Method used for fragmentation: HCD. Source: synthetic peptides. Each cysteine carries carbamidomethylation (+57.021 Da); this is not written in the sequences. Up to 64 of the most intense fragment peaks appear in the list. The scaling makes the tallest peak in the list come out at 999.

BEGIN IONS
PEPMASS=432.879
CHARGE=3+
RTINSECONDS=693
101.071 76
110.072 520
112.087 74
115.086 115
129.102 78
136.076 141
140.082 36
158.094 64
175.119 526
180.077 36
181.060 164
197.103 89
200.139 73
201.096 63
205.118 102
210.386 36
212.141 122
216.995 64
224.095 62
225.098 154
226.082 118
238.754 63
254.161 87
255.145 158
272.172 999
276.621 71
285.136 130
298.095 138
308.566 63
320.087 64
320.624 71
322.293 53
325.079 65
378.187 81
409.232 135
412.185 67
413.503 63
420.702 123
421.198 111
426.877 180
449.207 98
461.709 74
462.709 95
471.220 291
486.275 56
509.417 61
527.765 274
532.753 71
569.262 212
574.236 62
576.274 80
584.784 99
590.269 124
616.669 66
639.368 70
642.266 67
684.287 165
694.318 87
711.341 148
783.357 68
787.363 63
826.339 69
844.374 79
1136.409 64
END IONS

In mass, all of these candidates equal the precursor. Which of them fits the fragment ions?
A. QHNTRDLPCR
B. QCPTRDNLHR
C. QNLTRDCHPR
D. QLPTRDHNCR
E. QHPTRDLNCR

The peptide is QNLTRDCHPR (C). Count the b and y ions that match: 2 for A, 2 for B, 11 for C, 3 for D and 3 for E.

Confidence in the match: very high
Peak identities: a1 at 101.071, imm. H at 110.072, imm. R-NH3 at 112.087, y1-NH3 at 158.094, y1 at 175.119, y3^2 at 205.118, b2-H2O at 225.098, b2-NH3 at 226.082, y2-H2O at 254.161, y2-NH3 at 255.145, y2 at 272.172, y4-NH3^2 at 276.621, y4^2 at 285.136, internal-CH at 298.095, y3 at 409.232, y6-NH3^2 at 412.185, y6^2 at 420.702, precursor-H2O^3 at 426.877, y7-NH3^2 at 462.709, y7^2 at 471.220, y8^2 at 527.765, y4 at 569.262, y9-NH3^2 at 576.274, y9^2 at 584.784, y5 at 684.287, b6-NH3 at 711.341